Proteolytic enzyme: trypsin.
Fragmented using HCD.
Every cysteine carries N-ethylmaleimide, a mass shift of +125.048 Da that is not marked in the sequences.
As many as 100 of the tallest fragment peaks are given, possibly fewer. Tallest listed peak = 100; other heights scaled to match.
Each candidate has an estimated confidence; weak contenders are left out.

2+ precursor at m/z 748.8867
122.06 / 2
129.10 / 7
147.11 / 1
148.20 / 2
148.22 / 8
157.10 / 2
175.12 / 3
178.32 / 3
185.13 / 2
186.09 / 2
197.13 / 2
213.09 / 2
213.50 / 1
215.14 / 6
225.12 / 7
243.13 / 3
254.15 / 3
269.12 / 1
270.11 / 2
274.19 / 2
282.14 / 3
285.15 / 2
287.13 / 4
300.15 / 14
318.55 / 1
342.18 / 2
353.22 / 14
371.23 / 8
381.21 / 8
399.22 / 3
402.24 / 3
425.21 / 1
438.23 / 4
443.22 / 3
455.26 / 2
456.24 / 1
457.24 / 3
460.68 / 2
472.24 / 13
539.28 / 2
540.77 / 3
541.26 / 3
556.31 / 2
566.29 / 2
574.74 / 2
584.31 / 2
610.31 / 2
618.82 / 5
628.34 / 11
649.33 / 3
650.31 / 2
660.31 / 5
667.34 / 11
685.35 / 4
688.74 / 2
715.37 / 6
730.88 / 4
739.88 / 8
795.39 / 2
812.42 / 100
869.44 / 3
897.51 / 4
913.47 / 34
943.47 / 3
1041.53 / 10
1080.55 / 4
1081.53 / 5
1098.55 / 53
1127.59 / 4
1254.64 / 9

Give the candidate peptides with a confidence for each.
ELGVGQTPSPEQVR - almost certain

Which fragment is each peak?
129.10 GV-CO internal, 157.10 GV internal, 175.12 y1, 186.09 GQ internal, 215.14 a2, 225.12 b2-H2O, 243.13 b2, 269.12 GQT-H2O internal, 274.19 y2, 282.14 b3-H2O, 287.13 GQT internal, 300.15 b3, 342.18 GVGQ internal, 371.23 a4, 381.21 b4-H2O, 399.22 b4, 402.24 y3, 438.23 b5-H2O, 456.24 b5, 457.24 y8²⁺, 540.77 y10-H2O²⁺, 541.26 y10-NH3²⁺, 556.31 a6, 566.29 b6-H2O, 584.31 b6, 618.82 y12-H2O²⁺, 628.34 y5, 667.34 b7-H2O, 685.35 b7, 715.37 y6, 739.88 precursor-H2O²⁺, 812.42 y7, 913.47 y8, 1041.53 y9, 1080.55 y10-H2O, 1081.53 y10-NH3, 1098.55 y10, 1254.64 y12